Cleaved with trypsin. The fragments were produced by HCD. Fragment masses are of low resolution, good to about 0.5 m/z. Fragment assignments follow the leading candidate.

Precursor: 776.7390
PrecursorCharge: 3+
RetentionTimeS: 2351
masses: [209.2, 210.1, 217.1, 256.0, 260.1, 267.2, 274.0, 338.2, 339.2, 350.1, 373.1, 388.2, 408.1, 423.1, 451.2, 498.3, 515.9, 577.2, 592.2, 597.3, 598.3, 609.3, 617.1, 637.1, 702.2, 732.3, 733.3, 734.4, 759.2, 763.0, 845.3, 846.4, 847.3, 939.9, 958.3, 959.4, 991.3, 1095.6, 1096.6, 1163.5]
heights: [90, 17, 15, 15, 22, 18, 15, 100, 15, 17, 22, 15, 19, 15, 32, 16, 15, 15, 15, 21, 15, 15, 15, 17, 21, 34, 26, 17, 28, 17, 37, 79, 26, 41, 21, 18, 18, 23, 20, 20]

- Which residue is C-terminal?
  R, arginine.

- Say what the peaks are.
  732.3 y(6), 845.3 y(7), 958.3 y(8), 1095.6 y(9), 846.4 y(15)^2, 939.9 y(16)^2, 209.2 b(2), 451.2 b(4), 637.1 b(5), 617.1 b(11)^2, 408.1 y(3)-NH3, 338.2 y(2) or b(3), 1096.6 y(9) iso1

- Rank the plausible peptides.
  AHELWPASQNVHIIGHISYR, probability 99%

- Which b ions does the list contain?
  b2, b4, b5 and b11.

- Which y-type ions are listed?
  y6, y7, y8, y9, y15 and y16.

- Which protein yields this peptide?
  Putative phage-related protein YobO (yobO, O34433), residues 315 to 334.